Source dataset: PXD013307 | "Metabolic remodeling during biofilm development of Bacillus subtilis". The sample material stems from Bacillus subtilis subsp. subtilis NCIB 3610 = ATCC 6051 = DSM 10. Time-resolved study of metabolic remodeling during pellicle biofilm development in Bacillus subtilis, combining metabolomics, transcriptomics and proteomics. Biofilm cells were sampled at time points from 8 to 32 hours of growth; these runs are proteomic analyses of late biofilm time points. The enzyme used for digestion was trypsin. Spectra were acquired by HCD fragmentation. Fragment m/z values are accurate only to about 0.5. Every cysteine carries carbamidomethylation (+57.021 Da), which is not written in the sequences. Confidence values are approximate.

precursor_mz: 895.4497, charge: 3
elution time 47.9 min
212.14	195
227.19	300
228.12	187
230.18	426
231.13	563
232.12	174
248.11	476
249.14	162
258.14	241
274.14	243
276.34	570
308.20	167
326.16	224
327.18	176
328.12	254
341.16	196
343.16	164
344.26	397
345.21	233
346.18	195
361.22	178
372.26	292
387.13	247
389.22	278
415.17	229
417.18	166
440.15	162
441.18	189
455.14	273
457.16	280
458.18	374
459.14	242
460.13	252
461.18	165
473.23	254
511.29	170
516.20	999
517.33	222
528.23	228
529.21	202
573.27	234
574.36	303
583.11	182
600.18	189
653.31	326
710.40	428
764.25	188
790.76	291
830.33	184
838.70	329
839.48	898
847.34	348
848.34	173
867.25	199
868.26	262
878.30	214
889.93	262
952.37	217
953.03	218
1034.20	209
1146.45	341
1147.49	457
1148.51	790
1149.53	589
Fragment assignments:
mz,ion
516.20,y4
1148.51,y20 2+
276.34,b2
248.11,a2
710.40,y6
847.34,y7
838.70,y14 2+
653.31,y5
372.26,b3-NH3
790.76,y13 2+ or b14 2+
389.22,b3
473.23,b4-NH3
258.14,b2-H2O
517.33,y4 isotope
952.37,y17 2+
1034.20,y18 2+
764.25,b6-NH3
361.22,a3
848.34,y7 isotope
Peptide call: QFLTQYLGGPPLYTEEHGHPMLR, confident
Modified residues: none
Chemical formula: C123H182N32O34S
Calculated mass: 2683.3217 Da
Precursor mass error: +2.1 ppm
Matched intensity: 36%
Bonds covered: 9 of 22
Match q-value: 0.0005
Precursor neutral mass: 2683.327 Da
Order not fixed by the main ion series: Q1-F2, T4-Q5, L7-G9, P10-E16, P20-R23